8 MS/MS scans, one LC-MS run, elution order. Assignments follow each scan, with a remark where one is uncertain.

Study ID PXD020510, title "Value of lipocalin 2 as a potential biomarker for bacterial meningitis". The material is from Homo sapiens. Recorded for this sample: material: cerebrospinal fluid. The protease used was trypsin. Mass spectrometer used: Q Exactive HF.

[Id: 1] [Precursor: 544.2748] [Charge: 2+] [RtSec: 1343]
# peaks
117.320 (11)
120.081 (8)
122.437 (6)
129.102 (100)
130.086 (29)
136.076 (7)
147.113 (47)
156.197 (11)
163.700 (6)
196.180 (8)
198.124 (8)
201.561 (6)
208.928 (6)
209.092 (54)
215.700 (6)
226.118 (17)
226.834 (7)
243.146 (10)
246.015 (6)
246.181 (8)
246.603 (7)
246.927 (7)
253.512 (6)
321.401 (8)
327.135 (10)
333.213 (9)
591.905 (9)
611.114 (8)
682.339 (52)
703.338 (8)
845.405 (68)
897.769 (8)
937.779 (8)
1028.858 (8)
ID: NKYYADSVK, probability 0.99
Modified residues: none
Molecular formula: C49H74N12O16
Error: +0.4 ppm
Matched intensity: 62%
Bond coverage: 5 of 8
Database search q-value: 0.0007
Peak assignments: 129.102 [y1-H2O], 130.086 [y1-NH3], 136.076 [imm. Y], 147.113 [y1], 226.118 [b2-NH3], 243.146 [b2], 246.181 [y2], 327.135 [int(YY)], 333.213 [y3], 682.339 [y6], 845.405 [y7]

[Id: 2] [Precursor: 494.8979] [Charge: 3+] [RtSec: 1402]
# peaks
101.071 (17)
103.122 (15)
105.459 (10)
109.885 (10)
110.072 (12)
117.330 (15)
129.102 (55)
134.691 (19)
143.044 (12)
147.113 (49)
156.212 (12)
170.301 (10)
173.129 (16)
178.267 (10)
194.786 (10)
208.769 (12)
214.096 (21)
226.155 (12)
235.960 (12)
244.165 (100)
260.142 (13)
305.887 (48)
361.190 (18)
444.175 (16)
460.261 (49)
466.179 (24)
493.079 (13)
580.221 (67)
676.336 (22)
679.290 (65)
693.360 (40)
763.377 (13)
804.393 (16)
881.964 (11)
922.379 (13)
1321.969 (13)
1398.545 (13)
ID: KMTVTDQVNC[+119.0041]PK, probability 0.40
Peak assignments: 101.071 [imm. Q], 129.102 [y1-H2O], 147.113 [y1], 226.155 [y2-H2O], 244.165 [y2], 260.142 [b2], 361.190 [b3], 460.261 [b4], 466.179 [y3], 580.221 [y4], 676.336 [b6], 679.290 [y5], 804.393 [b7], 922.379 [y7]

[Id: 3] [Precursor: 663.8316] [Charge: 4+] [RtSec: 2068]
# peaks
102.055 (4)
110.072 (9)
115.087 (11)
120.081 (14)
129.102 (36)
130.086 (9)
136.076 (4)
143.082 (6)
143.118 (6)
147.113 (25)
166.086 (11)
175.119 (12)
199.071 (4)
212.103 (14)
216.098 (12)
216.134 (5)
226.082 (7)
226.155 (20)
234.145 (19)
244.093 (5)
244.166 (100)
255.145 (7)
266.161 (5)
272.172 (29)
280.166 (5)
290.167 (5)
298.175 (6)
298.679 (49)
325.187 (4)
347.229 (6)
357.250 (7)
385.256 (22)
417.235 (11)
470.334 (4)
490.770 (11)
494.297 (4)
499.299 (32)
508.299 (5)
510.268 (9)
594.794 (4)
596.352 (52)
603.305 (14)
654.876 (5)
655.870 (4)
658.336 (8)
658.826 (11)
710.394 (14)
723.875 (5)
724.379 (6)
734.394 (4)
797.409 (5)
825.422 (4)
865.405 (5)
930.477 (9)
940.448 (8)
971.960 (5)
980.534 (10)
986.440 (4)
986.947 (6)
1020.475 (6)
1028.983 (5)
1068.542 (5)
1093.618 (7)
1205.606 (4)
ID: KSSKN[+0.9840]PEEAELEDTLNQVM[+15.9949]VVFK, probability 0.25; KSSKNPEEAELEDTLNQVM[+15.9949]VVFK selected as M+1, probability 0.05; AAVKKEGGALSEAM[+15.9949]SLEGDEWELSK selected as M+1, probability 0.05
Peak assignments for the first candidate: 102.055 [imm. E], 120.081 [imm. F], 129.102 [y1-H2O], 130.086 [y1-NH3], 143.082 [b3-H2O^2], 147.113 [y1], 216.134 [b2], 490.770 [y8^2], 980.534 [y8], 1093.618 [y9]

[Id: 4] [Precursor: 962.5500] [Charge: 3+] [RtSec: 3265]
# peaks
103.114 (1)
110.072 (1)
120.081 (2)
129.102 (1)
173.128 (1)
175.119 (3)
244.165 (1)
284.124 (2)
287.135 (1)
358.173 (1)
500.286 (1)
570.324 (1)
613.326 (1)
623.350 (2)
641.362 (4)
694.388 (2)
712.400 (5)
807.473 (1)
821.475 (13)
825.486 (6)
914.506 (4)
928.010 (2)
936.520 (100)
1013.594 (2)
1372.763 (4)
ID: none found

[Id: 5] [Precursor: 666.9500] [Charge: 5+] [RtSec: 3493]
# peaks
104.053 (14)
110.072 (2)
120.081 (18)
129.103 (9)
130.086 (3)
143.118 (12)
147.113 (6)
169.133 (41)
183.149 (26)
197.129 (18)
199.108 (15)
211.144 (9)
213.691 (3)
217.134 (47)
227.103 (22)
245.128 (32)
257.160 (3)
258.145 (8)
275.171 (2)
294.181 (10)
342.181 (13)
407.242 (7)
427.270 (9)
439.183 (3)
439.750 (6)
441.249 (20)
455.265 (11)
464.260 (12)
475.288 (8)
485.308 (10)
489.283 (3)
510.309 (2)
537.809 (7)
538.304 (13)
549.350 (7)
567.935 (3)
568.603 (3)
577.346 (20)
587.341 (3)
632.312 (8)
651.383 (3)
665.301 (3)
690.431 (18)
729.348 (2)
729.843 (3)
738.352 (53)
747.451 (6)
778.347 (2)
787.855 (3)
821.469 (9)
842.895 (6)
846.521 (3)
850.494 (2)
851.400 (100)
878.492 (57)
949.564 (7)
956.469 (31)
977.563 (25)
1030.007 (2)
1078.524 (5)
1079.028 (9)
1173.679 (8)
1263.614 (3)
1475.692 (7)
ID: AVVHGILMGVPVPFPIPEPDGCKSGINCP[+15.9949]IQK selected as M+2, probability 0.75; AVVHGILMGVPVPFPIPEP[+15.9949]DGCKSGINCPIQK selected as M+2, probability 0.15
Peak assignments for the first candidate: 104.053 [imm. M], 110.072 [imm. H], 120.081 [imm. F], 129.103 [y1-H2O], 130.086 [y1-NH3], 143.118 [a2], 147.113 [y1], 169.133 [int(VP-CO)], 183.149 [int(PI-CO)], 197.129 [int(VP)], 199.108 [int(PE-CO)], 211.144 [int(PI)], 217.134 [int(PF-CO)], 227.103 [int(PE)], 245.128 [int(PF)], 257.160 [y2-H2O], 258.145 [y2-NH3], 275.171 [y2], 294.181 [int(PVP)], 342.181 [int(PFP)], 407.242 [b4], 439.183 [int(PEPD)], 439.750 [b9^2], 441.249 [int(PVPF)], 455.265 [int(PFPI)], 464.260 [b5], 489.283 [b10^2], 537.809 [b11^2], 538.304 [int(PVPFP)], 549.350 [a6], 567.935 [y16^3], 577.346 [b6], 587.341 [b12^2], 632.312 [y12^2], 651.383 [int(PVPFPI)], 690.431 [b7], 729.348 [y14-H2O^2], 729.843 [y14-NH3^2], 738.352 [y14^2], 821.469 [b8], 842.895 [y16-NH3^2], 850.494 [a9], 851.400 [y16^2], 878.492 [b9], 949.564 [a10], 956.469 [y18^2], 977.563 [b10], 1030.007 [y19^2], 1078.524 [y20^2], 1079.028 [y20^2 M+1], 1173.679 [b12], 1263.614 [y12], 1475.692 [y14]

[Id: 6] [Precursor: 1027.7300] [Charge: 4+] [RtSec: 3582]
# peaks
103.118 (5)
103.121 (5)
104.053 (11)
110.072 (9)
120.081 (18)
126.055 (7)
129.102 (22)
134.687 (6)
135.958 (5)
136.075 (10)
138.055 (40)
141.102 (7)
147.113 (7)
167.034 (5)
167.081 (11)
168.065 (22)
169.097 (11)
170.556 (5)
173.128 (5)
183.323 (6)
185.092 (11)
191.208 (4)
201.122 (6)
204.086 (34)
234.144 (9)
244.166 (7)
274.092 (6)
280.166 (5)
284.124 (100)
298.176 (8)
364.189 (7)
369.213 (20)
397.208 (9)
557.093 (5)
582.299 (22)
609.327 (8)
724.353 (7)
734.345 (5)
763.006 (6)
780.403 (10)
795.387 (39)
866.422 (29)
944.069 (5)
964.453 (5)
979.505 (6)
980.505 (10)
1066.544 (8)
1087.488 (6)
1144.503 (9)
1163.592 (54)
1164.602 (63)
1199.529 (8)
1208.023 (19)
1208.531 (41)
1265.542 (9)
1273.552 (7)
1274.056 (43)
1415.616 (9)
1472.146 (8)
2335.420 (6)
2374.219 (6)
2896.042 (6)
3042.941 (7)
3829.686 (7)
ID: ECCEKPLLEKSHCIAEVENDEM[+15.9949]PADLPSLAADFVESK selected as M+2, probability 0.40; ECCEKP[+15.9949]LLEKSHCIAEVENDEMPADLPSLAADFVESK selected as M+2, probability 0.30; ECCEKPLLEKSH[+15.9949]CIAEVENDEMPADLPSLAADFVESK selected as M+2, probability 0.15
Peak assignments for the first candidate: 104.053 [imm. M], 110.072 [imm. H], 120.081 [imm. F], 129.102 [y1-H2O], 147.113 [y1], 234.144 [y2], 280.166 [int(LPS-H2O)], 284.124 [int(PAD)], 298.176 [int(LPS)], 369.213 [int(PSLA)], 397.208 [int(PADL)], 582.299 [y11^2], 609.327 [y5], 724.353 [y6], 780.403 [y15^2], 795.387 [y7], 866.422 [y8], 944.069 [b25^3], 979.505 [y9], 980.505 [y9 M+1], 1066.544 [y10], 1163.592 [y11], 1164.602 [y11 M+1], 1265.542 [b22-NH3^2], 1274.056 [b22^2], 1415.616 [b25^2], 1472.146 [b26^2]

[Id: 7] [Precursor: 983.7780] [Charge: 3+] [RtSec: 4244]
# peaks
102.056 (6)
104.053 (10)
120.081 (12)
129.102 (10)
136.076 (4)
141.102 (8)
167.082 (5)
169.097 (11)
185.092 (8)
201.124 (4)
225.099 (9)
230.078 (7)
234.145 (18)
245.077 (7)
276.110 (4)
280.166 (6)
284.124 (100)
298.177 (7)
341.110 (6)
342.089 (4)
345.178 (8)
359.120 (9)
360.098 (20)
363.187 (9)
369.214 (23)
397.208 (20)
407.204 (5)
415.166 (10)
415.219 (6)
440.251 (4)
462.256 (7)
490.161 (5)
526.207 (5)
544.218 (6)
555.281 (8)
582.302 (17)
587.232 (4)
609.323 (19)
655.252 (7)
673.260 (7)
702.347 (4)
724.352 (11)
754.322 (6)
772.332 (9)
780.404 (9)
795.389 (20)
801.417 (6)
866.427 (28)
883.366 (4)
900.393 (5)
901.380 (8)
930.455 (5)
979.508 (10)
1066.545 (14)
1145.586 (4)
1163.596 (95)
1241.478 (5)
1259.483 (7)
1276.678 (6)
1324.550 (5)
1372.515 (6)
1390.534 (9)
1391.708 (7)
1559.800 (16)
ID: SHC[+31.9898]IAEVENDEMPADLPSLAADFVESK, probability 0.40
Peak assignments: 102.056 [imm. E], 104.053 [imm. M], 120.081 [imm. F], 129.102 [y1-H2O], 141.102 [int(PA-CO)], 167.082 [int(PS-H2O)], 169.097 [int(PA)], 185.092 [int(PS)], 201.124 [int(SL)], 225.099 [b2], 230.078 [int(ND)], 234.145 [y2], 245.077 [int(DE)], 280.166 [int(LPS-H2O)], 284.124 [int(PAD)], 298.177 [int(LPS)], 341.110 [int(END-H2O)], 342.089 [b3-H2O], 345.178 [y3-H2O], 359.120 [int(END)], 360.098 [b3], 363.187 [y3], 369.214 [int(PSLA)], 397.208 [int(PADL)], 415.166 [int(MPAD)], 440.251 [int(PSLAA)], 462.256 [y4], 490.161 [int(NDEM)], 526.207 [b5-H2O], 544.218 [b5], 555.281 [int(PSLAAD)], 582.302 [y11^2], 609.323 [y5], 655.252 [b6-H2O], 673.260 [b6], 724.352 [y6], 754.322 [b7-H2O], 772.332 [b7], 780.404 [y15^2], 795.389 [y7], 866.427 [y8], 883.366 [b8-H2O], 901.380 [b8], 979.508 [y9], 1066.545 [y10], 1145.586 [y11-H2O], 1163.596 [y11], 1241.478 [b11-H2O], 1259.483 [b11], 1276.678 [y12], 1372.515 [b12-H2O], 1390.534 [b12], 1391.708 [y13], 1559.800 [y15]

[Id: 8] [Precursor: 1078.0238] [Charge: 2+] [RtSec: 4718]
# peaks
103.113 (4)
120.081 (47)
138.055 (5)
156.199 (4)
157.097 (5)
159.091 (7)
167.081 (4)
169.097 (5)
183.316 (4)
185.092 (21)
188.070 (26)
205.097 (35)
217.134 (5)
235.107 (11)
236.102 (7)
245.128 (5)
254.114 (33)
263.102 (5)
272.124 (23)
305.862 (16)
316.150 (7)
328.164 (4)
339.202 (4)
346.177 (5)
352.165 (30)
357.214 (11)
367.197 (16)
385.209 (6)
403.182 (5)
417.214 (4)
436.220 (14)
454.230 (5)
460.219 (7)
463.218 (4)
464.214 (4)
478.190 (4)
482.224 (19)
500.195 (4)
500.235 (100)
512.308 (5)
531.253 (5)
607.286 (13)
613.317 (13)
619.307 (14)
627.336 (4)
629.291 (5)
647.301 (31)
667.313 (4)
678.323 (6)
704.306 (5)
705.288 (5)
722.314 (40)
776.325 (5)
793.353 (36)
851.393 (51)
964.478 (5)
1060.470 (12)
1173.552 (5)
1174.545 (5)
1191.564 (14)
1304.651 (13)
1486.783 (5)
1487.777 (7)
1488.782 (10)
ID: APFTNFDPSTLLPSSLDFW, probability 0.99
Modified residues: none
Molecular formula: C103H143N21O30
Error: +1.0 ppm
Matched intensity: 68%
Bond coverage: 10 of 18
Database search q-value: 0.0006
Peak assignments: 120.081 [imm. F], 159.091 [imm. W], 169.097 [b2], 205.097 [y1], 254.114 [int(PSS-H2O)], 272.124 [int(PSS)], 316.150 [int(SLD)], 328.164 [int(PFT-H2O)], 346.177 [int(PFT)], 352.165 [y2], 385.209 [int(LPSS)], 403.182 [int(SSLD)], 417.214 [b4], 460.219 [int(PFTN)], 463.218 [int(SLDF)], 478.190 [int(TNFD)], 500.235 [int(PSSLD)], 512.308 [int(PSTLL)], 531.253 [b5], 607.286 [int(PFTNF)], 647.301 [int(PSSLDF)], 667.313 [y5], 678.323 [b6], 722.314 [int(PFTNFD)], 776.325 [b7-NH3], 793.353 [b7], 851.393 [y7], 964.478 [y8], 1060.470 [b10-H2O], 1173.552 [b11-H2O], 1174.545 [b11-NH3], 1191.564 [b11], 1304.651 [b12]